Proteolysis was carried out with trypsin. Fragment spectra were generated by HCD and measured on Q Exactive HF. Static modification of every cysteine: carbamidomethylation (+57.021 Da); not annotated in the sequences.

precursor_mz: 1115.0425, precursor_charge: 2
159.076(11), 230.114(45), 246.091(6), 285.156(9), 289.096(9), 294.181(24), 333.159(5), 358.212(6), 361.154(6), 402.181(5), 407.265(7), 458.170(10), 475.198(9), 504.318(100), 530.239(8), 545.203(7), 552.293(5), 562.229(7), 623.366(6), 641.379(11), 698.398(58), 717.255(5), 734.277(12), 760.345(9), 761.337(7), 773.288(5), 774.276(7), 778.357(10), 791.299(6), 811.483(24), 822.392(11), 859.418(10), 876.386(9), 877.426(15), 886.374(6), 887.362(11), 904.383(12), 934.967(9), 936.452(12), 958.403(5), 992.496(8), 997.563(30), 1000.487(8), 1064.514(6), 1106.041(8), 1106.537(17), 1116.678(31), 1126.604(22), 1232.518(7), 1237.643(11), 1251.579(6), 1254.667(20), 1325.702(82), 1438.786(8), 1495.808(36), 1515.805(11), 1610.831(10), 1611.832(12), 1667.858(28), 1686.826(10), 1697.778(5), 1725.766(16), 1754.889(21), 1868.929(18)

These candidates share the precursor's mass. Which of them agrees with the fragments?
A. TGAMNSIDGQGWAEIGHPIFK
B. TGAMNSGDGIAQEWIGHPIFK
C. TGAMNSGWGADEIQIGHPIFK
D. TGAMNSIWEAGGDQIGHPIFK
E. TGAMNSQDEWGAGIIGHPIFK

B = TGAMNSGDGIAQEWIGHPIFK.

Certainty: 99%
Interpreted peaks: 159.08 b2+, 230.11 b3+, 246.09 int(MN), 294.18 y2+, 333.16 a4+, 358.21 int(PIF), 361.15 b4+, 407.27 y3+, 458.17 b5-NH3+, 475.20 b5+, 504.32 y4+, 545.20 b6-NH3+, 562.23 b6+, 641.38 y5+, 698.40 y6+, 717.26 b8-NH3+, 734.28 b8+, 773.29 b9-H2O+, 774.28 b9-NH3+, 791.30 b9+, 811.48 y7+, 876.39 a10+, 886.37 b10-H2O+, 887.36 b10-NH3+, 904.38 b10+, 934.97 y17++, 997.56 y8+, 1000.49 y18++, 1064.51 y20++, 1106.04 precursor-H2O++, 1106.54 precursor-NH3++, 1126.60 y9+, 1232.52 b13+, 1237.64 y10-NH3+, 1254.67 y10+, 1325.70 y11+, 1438.79 y12+, 1495.81 y13+, 1610.83 y14+, 1611.83 y14+ isotope, 1667.86 y15+, 1697.78 a17+, 1725.77 b17+, 1754.89 y16+, 1868.93 y17+